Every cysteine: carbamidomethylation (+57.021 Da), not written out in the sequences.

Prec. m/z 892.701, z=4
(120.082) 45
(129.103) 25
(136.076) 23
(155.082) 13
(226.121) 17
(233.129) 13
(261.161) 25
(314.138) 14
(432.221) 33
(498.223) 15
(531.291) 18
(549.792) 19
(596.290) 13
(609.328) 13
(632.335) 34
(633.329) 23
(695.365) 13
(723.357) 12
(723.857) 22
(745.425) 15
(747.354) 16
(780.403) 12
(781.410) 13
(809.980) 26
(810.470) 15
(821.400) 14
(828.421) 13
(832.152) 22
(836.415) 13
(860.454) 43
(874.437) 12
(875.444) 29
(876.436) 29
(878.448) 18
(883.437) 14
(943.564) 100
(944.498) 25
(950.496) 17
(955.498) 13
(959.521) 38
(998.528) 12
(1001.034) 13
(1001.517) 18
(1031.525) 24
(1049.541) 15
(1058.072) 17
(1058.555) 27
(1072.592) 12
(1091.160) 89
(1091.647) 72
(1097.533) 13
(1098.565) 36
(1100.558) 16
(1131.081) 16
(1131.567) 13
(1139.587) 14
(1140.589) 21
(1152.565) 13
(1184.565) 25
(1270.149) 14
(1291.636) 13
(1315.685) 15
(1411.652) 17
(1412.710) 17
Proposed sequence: GPAAIQKNYSPYYNTIDDLKDQIVDLTVGNNK
Posterior probability: 90%
Modified residues: none
Explained intensity: 28%
Backbone bonds with an ion: 15 of 31
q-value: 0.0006
Protein match: Keratin, type I cytoskeletal 9 (KRT9, P35527)
Residues: 193-224
Observed mass: 3566.775 Da
Order taken from the database: A4-Y12, Y13-N14, I16-K20, G29-K32
Fragment annotation: 860.454 y8+, 959.521 y9+, 632.335 y6+, 432.221 y4+, 129.103 y1-H2O+, 1184.565 b21++, 136.076 Y immonium, 878.448 y31++++, 531.291 y5+, 950.496 y17++, 226.121 b3+, 1131.081 y20-NH3++, 745.425 y7+, 1315.685 y12+, 1049.541 y19-NH3++, 1139.587 y20++, 155.082 b2+, 1001.034 y18++, 1072.592 y10+

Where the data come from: Organism: Homo sapiens. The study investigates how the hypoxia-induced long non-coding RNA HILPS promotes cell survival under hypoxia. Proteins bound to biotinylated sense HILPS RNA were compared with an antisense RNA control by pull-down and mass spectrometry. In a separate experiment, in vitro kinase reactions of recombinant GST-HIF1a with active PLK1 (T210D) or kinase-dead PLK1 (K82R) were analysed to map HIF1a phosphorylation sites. Recorded for this sample: material: RNA pull-down eluate; treatment: bait: biotinylated sense HILPS RNA. Proteolytic enzyme: trypsin. Instrument: Q Exactive (fragmentation by HCD).